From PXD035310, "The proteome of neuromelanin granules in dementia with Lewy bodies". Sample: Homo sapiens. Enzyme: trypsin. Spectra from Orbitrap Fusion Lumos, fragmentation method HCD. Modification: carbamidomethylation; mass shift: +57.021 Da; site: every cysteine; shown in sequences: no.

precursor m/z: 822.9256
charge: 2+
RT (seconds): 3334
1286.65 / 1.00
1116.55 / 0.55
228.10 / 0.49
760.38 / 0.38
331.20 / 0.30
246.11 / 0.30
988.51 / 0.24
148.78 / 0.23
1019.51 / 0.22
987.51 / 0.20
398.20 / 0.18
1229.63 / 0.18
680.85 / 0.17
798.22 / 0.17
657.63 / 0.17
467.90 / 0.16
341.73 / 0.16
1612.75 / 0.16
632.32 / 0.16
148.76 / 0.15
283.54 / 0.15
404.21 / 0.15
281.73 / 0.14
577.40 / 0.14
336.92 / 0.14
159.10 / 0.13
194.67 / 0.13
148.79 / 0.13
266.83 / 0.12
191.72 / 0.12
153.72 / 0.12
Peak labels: y3 at 404.21; y5 at 632.32; y6 at 760.38; y8 at 987.51; y9 at 1116.55; y10 at 1229.63; y11 at 1286.65; b3 at 246.11; b3-H2O at 228.10; b5-H2O at 398.20; y8 iso1 at 988.51
Hits:
1. SSAIGIENIQEVQEK - 99%
Monoisotopic mass: 1643.8366 Da
Error: +0.0 ppm
Share of listed intensity explained: 54%
Bond coverage: 8 of 14
Protein's organism: Homo sapiens
Measured neutral mass: 1643.837 Da